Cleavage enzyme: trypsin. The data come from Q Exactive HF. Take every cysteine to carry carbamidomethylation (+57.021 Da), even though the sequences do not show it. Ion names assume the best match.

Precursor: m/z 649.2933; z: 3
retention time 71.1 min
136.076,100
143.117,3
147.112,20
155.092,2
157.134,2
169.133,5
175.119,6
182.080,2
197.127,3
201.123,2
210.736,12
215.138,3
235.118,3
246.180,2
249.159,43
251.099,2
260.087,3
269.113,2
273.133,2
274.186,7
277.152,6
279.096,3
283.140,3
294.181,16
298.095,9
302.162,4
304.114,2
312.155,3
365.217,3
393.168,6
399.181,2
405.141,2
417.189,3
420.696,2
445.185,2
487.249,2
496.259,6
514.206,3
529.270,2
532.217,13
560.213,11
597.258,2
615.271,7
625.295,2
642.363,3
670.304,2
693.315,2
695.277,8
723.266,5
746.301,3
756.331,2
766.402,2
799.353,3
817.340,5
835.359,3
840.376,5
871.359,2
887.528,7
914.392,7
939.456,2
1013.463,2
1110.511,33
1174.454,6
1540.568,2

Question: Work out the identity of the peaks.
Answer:
- 136.08: immonium Y
- 147.11: y1
- 169.13: internal-PV-CO
- 197.13: internal-PV
- 235.12: internal-HP
- 249.16: a2
- 251.10: internal-SY
- 260.09: internal-DGS
- 277.15: b2
- 279.10: internal-YD
- 294.18: y2
- 304.11: internal-SSE
- 312.16: internal-PVD
- 365.22: y3
- 445.19: internal-GSYH
- 496.26: y4
- 625.30: y5
- 799.35: y7
- 835.36: y15 2+
- 914.39: y8
- 1013.46: y9
- 1110.51: y10

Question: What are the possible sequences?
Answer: LYDGSYHPVDSSEMAFK - 99%

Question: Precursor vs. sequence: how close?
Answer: The error is +0.9 ppm, given a calculated m/z of 649.2927.